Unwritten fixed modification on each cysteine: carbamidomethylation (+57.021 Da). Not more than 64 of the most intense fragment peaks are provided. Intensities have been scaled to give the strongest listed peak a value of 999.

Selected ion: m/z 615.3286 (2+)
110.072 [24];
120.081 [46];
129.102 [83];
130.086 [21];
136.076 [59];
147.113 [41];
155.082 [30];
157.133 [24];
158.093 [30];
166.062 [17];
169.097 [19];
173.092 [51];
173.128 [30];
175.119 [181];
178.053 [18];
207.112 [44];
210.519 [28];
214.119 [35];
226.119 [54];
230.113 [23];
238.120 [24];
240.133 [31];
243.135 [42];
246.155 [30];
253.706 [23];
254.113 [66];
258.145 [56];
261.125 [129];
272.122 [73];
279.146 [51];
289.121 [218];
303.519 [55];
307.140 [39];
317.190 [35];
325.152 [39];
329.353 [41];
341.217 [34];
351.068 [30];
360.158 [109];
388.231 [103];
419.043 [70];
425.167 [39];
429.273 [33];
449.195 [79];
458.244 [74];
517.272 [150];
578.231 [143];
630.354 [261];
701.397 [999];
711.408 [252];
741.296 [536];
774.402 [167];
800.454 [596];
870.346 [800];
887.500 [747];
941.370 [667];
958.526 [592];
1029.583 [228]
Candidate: EAAASVALEAAAR (firm)
Mods: none; Chemical formula: C51H88N16O19; Precursor error: +1.2 ppm; Backbone bonds with an ion: 11 of 12; Protein: Uncharacterized protein (CHLRE_01g012350v5, A0A2K3E5I9); Location: 190-202; Organism: Chlamydomonas reinhardtii; Neutral mass: 1228.643 Da
Labelled peaks: y7 at 701.397 | y9 at 887.500 | y8 at 800.454 | y10 at 958.526 | y6 at 630.354 | y11 at 1029.583 | y1 at 175.119 | y5 at 517.272 | y4 at 388.231 | b3 at 272.122 | b3-H2O at 254.113 | int. ASV at 258.145 | a2 at 173.092 | int. LE at 243.135 | b4-H2O at 325.152 | y3 at 317.190 | int. AAA at 214.119 | int. ASV-H2O at 240.133 | y1-NH3 at 158.093 | y2 at 246.155 | int. AAS at 230.113

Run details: Derived from Chlamydomonas reinhardtii. Proteolysis was carried out with trypsin. The instrument in this experiment was Q Exactive HF.